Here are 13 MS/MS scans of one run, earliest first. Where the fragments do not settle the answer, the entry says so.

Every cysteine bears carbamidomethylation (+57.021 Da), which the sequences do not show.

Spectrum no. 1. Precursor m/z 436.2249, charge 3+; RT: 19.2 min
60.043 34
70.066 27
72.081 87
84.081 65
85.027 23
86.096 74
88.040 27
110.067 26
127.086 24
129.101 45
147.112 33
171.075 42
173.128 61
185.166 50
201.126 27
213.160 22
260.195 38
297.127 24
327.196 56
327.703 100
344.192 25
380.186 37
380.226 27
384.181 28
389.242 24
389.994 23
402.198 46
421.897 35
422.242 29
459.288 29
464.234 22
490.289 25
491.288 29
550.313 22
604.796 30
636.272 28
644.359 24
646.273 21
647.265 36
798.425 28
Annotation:
147.112  y1
260.195  y2
389.242  y3
490.289  y4
201.126  b2
402.198  b4
646.273  b6
129.101  y1-18
644.359  y5-17
384.181  b4-18
173.128  a2
60.043  Imm-S
72.081  Imm-V
84.081  Imm-K-17
86.096  Imm-L/I
88.040  Imm-D
Matches: {"VTNSEDK(carb)TELK": "90%"}
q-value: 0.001
Observed mass: 1305.653 Da
Order taken from the database: V1-T2, N3-S4, E5-D6

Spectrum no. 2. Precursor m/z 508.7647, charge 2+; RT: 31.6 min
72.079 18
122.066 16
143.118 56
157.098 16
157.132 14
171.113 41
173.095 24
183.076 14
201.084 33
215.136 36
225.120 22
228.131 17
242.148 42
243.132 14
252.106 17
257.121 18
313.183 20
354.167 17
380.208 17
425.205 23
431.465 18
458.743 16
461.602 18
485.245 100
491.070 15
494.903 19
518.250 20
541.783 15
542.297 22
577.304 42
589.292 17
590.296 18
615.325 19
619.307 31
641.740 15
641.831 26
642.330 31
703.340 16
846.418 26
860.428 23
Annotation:
518.250  y4
589.292  y5
703.340  y6
171.113  b2
242.148  b3
313.183  b4
143.118  a2
257.121  internal AAN
590.296  y5 13C
Matches: {"GLAANADDLR with an M+1 precursor": "99%"}
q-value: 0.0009
Observed mass: 1015.515 Da (M+1 peak)
Order taken from the database: G1-L2, D7-R10

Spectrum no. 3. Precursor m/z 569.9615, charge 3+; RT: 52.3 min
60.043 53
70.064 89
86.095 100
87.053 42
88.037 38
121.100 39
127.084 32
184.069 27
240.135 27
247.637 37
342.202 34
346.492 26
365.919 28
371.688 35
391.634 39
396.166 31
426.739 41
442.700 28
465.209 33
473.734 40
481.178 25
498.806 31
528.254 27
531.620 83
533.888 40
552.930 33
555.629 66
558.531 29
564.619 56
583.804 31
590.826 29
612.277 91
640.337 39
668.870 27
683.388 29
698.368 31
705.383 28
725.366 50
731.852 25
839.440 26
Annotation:
640.337  y5
590.826  y10^2+
531.620  y14^3+
442.700  b8^2+
731.852  b13^2+
247.637  y4-17^2+
70.064  Imm-P
86.095  Imm-L/I
Matches: {"DPSGK(carb)EINALEQHVK": "20%", "(carb)-DPSGKEINALEQHVK": "5%"}
Observed mass: 1706.863 Da

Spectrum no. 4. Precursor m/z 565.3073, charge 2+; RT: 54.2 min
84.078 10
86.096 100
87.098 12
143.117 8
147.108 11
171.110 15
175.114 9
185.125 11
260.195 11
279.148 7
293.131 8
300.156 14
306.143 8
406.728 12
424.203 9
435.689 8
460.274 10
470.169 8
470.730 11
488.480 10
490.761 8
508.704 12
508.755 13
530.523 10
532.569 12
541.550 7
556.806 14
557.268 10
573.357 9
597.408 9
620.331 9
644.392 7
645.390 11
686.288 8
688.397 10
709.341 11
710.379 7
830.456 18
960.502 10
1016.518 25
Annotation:
260.195  y2
460.274  y4
573.357  y5
644.392  y6
830.456  y8
1016.518  y10
171.110  b2
300.156  b3
406.728  y8-18^2+
143.117  a2
86.096  Imm-L/I
87.098  Imm-L/I 13C
Matches: {"LGES(fo)AAIEALK": "45%", "LGES(fo)AAIEAIK": "45%"}
Observed mass: 1128.600 Da

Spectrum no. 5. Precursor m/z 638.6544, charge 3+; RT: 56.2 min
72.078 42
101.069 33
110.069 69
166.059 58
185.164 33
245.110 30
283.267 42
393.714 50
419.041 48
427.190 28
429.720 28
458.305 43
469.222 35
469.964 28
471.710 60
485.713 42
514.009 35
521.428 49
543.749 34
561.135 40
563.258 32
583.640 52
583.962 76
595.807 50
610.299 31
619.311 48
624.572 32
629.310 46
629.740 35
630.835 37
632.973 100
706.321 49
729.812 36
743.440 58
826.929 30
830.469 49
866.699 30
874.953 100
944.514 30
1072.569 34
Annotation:
458.305  y4
743.440  y7
830.469  y8
944.514  y9
1072.569  y11
874.953  y17^2+
166.059  b1
632.973  precursor-17^3+
72.078  Imm-V
110.069  Imm-H
Matches: {"(fo)-HPEELAHGANSGLDIAVR": "30%"}
Observed mass: 1912.941 Da

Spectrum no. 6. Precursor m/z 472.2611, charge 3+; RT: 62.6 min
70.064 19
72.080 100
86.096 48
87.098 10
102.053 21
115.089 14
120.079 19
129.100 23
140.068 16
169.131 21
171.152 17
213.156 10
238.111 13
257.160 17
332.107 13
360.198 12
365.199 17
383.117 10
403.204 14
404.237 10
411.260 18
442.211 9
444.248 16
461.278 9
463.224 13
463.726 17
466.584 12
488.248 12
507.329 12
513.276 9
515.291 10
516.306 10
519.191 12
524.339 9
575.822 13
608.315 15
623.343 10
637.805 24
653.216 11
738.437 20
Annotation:
608.315  y4
466.584  precursor-17^3+
70.064  Imm-P
72.080  Imm-V
86.096  Imm-L/I
120.079  Imm-F
87.098  Imm-L/I 13C
Matches: {"VAAAALNPVDFK(carb)R": "35%"}
Observed mass: 1413.761 Da

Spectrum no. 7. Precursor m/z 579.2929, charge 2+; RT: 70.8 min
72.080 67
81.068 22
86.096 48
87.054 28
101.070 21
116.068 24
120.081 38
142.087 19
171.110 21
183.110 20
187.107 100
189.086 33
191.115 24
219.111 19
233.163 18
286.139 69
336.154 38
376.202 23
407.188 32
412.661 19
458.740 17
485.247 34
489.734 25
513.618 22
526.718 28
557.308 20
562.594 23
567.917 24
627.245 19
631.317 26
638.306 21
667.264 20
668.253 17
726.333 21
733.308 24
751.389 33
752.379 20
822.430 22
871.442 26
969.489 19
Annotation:
638.306  y5
751.389  y6
376.202  y6^2+
822.430  y7
969.489  y8
485.247  y8^2+
189.086  b2
336.154  b3
407.188  b4
72.080  Imm-V
86.096  Imm-L/I
120.081  Imm-F
Matches: {"STFALCGFVR": "45%"}
Observed mass: 1156.571 Da

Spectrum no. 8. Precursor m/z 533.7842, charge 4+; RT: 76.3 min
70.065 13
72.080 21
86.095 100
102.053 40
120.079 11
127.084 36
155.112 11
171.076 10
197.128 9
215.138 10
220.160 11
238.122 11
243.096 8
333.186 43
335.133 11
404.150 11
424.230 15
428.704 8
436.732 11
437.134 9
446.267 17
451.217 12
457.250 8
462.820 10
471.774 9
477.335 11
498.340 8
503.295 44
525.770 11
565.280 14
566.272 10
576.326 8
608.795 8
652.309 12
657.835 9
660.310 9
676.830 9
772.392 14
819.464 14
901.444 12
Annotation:
333.186  y3
446.267  y4
503.295  y5
772.392  b7
901.444  b8
451.217  b8^2+
565.280  b10^2+
436.732  y8-18^2+
86.095  Imm-L/I
Matches: {"YTHSLGLELDLSEK(carb)GLGTR": "40%"}
Observed mass: 2131.108 Da

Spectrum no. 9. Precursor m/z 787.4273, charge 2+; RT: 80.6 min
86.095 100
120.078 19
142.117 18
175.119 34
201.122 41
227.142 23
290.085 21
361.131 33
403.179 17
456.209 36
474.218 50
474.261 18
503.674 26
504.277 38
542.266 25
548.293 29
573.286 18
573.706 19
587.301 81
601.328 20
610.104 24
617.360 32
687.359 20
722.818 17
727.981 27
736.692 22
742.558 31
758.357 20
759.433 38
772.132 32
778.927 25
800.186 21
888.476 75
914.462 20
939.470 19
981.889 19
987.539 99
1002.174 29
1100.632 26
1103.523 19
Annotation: nothing assigned
Matches: none found
Observed mass: 1572.840 Da

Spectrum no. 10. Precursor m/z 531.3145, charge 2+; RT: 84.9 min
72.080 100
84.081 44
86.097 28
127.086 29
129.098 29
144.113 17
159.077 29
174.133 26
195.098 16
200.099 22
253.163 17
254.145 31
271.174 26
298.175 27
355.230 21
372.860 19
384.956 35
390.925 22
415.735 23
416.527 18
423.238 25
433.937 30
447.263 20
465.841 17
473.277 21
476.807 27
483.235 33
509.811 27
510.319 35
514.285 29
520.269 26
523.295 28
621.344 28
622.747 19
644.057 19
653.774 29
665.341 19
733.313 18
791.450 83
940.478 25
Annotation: nothing assigned
Matches: unassigned
Observed mass: 1060.614 Da

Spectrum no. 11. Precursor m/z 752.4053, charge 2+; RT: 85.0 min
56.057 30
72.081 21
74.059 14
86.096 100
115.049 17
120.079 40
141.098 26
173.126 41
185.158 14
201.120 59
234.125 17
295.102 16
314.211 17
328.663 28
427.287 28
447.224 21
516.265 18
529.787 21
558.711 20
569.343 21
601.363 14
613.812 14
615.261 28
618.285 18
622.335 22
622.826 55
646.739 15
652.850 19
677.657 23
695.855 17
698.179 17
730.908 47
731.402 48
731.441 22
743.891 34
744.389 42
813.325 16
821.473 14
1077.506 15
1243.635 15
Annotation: nothing assigned
Matches: unidentified
Observed mass: 1502.796 Da

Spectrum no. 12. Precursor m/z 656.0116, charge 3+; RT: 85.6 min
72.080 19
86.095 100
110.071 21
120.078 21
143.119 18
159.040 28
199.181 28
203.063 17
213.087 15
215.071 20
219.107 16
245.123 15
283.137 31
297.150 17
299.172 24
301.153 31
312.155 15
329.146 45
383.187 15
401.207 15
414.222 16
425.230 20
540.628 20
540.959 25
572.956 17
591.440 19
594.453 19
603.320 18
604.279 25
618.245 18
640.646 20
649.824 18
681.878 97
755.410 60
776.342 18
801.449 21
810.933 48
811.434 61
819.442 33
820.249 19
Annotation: nothing assigned
Matches: unknown
Observed mass: 1965.013 Da

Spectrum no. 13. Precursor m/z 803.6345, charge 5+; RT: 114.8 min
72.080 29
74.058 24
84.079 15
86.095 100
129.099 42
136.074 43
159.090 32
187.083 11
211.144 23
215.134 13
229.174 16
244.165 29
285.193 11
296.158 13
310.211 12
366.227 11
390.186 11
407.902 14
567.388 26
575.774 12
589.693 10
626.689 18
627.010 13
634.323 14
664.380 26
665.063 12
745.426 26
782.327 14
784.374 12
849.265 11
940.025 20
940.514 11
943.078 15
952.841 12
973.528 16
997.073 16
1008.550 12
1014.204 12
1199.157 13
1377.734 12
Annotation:
244.165  y2
567.388  y5
973.528  y8
940.025  b17^2+
627.010  b17^3+
745.426  b20^3+
1199.157  b21^2+
1377.734  b24^2+
211.144  b2-17
310.211  b6-17^2+
1008.550  b9-17
72.080  Imm-V
86.095  Imm-L/I
136.074  Imm-Y
159.090  Imm-W
Matches: {"KVPVLVHHDKPLAESQ(deam)VILEYIDETWENYPILPK": "40%"}
Observed mass: 4013.136 Da

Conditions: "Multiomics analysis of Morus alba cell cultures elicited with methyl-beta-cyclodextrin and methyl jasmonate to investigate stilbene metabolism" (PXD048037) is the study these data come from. Material from Morus alba was analysed. Peptides were generated by digestion with trypsin. Which instrument and fragmentation? 6550 iFunnel Q-TOF LC/MS and CID.